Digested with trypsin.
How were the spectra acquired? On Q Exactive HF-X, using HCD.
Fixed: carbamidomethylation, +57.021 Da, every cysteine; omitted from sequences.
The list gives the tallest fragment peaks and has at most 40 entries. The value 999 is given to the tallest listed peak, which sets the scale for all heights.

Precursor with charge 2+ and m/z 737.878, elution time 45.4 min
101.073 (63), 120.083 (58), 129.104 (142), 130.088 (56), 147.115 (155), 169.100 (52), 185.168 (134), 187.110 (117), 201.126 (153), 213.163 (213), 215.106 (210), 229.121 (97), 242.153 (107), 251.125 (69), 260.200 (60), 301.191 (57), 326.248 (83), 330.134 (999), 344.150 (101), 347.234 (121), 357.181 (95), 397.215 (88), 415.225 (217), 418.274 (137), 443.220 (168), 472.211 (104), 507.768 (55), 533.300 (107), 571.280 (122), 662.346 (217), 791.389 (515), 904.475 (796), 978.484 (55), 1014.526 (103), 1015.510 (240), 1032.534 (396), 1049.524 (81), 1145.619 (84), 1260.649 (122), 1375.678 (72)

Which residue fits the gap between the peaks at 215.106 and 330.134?
The two peaks differ by 115.028; this matches aspartate (D), residue mass 115.027.

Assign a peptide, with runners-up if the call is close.
1. VDDLQLEEDASIK (99%)

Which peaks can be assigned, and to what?
330.134 (b3+) | 904.475 (y8+) | 791.389 (y7+) | 1032.534 (y9+) | 1015.510 (y9-NH3+) | 415.225 (a4+) | 662.346 (y6+) | 215.106 (b2+) | 443.220 (b4+) | 147.115 (y1+) | 201.126 (int SI) | 129.104 (y1-H2O+) | 418.274 (y4+) | 1260.649 (y11+) | 571.280 (b5+) | 347.234 (y3+) | 187.110 (a2+) | 242.153 (int LQ) | 533.300 (y5+) | 472.211 (int DDLQ) | 1014.526 (y9-H2O+) | 344.150 (int DDL) | 229.121 (int DL) | 357.181 (int DLQ) | 1145.619 (y10+) | 1375.678 (y12+) | 101.073 (imm(Q)) | 260.200 (y2+) | 130.088 (y1-NH3+) | 507.768 (y9-H2O++)

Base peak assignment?
m/z: 330.134 | Ion: b3+ | Description: the first 3 residues (VDD), charge 1+

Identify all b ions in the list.
b2, b3, b4 and b5.